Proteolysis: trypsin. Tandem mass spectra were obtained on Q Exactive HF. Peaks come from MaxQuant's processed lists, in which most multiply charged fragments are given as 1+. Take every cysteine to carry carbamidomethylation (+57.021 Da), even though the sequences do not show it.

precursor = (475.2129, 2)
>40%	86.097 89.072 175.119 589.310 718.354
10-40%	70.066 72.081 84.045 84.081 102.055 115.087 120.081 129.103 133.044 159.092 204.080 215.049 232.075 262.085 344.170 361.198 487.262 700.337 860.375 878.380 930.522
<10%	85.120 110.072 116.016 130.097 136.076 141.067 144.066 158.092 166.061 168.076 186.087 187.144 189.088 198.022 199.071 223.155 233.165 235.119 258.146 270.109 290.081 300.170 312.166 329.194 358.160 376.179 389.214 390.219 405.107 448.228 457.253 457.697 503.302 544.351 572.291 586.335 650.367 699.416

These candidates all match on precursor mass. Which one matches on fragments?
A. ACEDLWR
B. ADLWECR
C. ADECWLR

Candidate A, ACEDLWR. b and y ions matched in the spectrum: 6 for A, 2 for B and 2 for C.

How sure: firm
Marked peaks: 84.045 [E-18 immonium], 86.097 [L/I immonium], 102.055 [E immonium], 133.044 [C(cam) immonium], 158.092 [y1-17], 159.092 [W immonium], 175.119 [y1], 204.080 [a2], 232.075 [b2], 262.085 [int. CE-28], 290.081 [int. CE], 300.170 [int. LW], 344.170 [y2-17], 358.160 [int. EDL], 361.198 [y2], 405.107 [int. CED], 457.253 [y3-17], 589.310 [y4], 700.337 [y5-18], 718.354 [y5], 860.375 [y6-18], 878.380 [y6]